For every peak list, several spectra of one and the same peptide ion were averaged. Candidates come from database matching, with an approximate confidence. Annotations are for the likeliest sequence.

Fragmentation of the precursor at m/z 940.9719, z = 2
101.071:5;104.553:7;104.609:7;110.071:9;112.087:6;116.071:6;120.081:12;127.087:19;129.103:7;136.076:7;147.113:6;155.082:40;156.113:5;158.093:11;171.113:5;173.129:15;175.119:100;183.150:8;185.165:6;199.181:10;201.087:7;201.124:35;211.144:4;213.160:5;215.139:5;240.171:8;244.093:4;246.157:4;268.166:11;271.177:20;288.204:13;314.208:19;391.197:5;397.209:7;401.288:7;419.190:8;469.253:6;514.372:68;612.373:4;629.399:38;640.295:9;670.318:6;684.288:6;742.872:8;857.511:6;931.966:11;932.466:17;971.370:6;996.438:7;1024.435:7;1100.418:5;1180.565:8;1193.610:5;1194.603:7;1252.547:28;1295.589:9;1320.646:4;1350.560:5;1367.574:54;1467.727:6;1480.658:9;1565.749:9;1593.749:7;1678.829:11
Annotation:
* 101.071 = imm(Q)
* 112.087 = imm(R-NH3)
* 120.081 = imm(F)
* 127.087 = a(2)+
* 155.082 = b(2)+
* 158.093 = y(1)-NH3+
* 175.119 = y(1)+
* 183.150 = PI-CO internal
* 211.144 = PI internal
* 240.171 = a(3)+
* 268.166 = b(3)+
* 271.177 = y(2)-NH3+
* 288.204 = y(2)+
* 391.197 = a(4)+
* 401.288 = y(3)+
* 419.190 = b(4)+
* 514.372 = y(4)+
* 612.373 = y(5)-NH3+
* 629.399 = y(5)+
* 857.511 = y(7)+
* 931.966 = parent-H2O++
* 932.466 = parent-NH3++
* 996.438 = a(9)+
* 1024.435 = b(9)+
* 1252.547 = b(11)+
* 1350.560 = b(12)-NH3+
* 1367.574 = b(12)+
* 1480.658 = b(13)+
* 1565.749 = a(14)+
* 1593.749 = b(14)+
Possible identities:
1) GPIEFSNQELDDLIIR and a sodium ion in place of a proton (+21.982 Da), position not fixed by the fragments	99%
Protein match: Glutamate--tRNA ligase (gltX, P04805)
Protein positions: 158-173
Organism: Escherichia coli

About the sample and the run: Taxon: Escherichia coli. Method used for fragmentation: HCD.